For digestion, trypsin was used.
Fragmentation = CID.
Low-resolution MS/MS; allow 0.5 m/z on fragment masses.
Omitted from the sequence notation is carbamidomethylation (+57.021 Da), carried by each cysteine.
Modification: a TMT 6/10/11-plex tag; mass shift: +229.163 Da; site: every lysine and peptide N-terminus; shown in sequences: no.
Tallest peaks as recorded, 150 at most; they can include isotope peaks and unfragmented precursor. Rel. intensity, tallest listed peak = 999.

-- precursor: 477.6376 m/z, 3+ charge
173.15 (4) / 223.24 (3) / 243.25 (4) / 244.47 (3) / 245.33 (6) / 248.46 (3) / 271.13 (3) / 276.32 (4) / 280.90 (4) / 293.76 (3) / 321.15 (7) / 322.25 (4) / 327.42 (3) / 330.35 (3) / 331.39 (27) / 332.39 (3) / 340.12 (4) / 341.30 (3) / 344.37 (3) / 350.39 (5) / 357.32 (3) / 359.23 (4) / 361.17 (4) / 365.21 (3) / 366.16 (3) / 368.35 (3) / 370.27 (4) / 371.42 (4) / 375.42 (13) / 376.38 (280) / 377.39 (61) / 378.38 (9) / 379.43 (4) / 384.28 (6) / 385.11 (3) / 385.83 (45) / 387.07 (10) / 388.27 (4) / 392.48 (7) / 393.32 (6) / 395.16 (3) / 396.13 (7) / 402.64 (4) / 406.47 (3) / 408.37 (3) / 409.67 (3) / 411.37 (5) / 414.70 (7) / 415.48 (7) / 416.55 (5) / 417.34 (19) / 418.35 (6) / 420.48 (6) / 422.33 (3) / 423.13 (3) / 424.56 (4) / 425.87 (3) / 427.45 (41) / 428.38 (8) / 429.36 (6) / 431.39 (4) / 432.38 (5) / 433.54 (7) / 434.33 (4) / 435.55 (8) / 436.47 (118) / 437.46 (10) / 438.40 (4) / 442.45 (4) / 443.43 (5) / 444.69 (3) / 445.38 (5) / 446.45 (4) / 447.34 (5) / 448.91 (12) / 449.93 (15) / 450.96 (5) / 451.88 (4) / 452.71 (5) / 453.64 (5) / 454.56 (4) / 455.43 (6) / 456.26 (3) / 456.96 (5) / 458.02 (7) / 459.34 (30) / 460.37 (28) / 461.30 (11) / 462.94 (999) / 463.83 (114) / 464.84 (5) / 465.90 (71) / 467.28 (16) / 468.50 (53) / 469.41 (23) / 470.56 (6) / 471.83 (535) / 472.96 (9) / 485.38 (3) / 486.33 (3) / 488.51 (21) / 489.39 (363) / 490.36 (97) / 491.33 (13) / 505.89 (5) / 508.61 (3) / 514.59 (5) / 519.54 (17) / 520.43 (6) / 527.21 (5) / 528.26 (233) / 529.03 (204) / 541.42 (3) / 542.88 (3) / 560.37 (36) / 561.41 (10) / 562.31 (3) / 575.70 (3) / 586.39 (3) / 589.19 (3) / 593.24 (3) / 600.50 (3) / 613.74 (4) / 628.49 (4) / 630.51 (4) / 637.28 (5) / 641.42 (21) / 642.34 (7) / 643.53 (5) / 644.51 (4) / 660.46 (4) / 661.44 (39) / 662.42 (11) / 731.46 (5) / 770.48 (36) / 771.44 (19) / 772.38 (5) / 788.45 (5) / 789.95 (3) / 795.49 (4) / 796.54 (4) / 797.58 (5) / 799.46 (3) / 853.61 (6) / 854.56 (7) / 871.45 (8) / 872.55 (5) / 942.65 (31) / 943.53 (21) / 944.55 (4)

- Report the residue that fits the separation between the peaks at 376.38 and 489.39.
  The difference is 113.01, which corresponds to leucine or isoleucine (L/I), residue mass 113.08.

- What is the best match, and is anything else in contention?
  ALNIETAIK
Posterior probability: 99%

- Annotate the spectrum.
  y1 (376.38), y2 (489.39), y3 (560.37), y4 (661.44), y4^2+ (331.39), b4 (641.42), b5 (770.48), b5^2+ (385.83), b6^2+ (436.47), b7 (942.65), b6-H2O^2+ (427.45), b7-H2O^2+ (462.94), b3 or b8^2+ (528.26), y1 M+1 (377.39), y2 M+1 (490.36), y3 M+1 (561.41), b4 M+1 (642.34), y4 M+1 (662.42), b5 M+1 (771.44), b7 M+1 (943.53)

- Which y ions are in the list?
  y1, y2, y3 and y4.

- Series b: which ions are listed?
  b4, b5, b6 and b7.